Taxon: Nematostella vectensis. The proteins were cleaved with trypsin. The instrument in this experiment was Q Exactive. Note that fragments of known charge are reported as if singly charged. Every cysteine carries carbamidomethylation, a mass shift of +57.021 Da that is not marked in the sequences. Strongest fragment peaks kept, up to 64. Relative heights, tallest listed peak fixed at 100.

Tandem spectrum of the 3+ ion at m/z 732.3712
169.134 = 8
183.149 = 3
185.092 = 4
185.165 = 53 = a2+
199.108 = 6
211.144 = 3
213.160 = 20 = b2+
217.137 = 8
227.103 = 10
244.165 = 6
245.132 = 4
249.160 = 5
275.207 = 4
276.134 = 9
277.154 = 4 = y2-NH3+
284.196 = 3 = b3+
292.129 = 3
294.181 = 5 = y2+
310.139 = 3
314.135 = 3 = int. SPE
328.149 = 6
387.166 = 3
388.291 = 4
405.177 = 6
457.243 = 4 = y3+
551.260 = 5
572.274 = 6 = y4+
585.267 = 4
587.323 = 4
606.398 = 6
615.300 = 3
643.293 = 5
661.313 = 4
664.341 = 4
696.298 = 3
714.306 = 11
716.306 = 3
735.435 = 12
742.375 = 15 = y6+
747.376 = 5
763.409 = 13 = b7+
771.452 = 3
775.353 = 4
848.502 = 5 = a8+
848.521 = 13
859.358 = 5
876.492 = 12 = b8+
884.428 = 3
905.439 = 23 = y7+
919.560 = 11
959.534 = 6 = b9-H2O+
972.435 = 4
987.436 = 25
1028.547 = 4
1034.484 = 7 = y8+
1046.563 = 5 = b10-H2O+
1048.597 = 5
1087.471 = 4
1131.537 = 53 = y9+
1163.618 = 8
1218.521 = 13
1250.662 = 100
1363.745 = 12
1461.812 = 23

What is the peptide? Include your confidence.
* IVAIHDNITSPEYGIDYFK - 0.99

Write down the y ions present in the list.
y2, y3, y4, y6, y7, y8 and y9.

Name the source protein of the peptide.
SUMO-activating enzyme subunit (NEMVEDRAFT_v1g161397, A7RPW5), residues 95 to 113.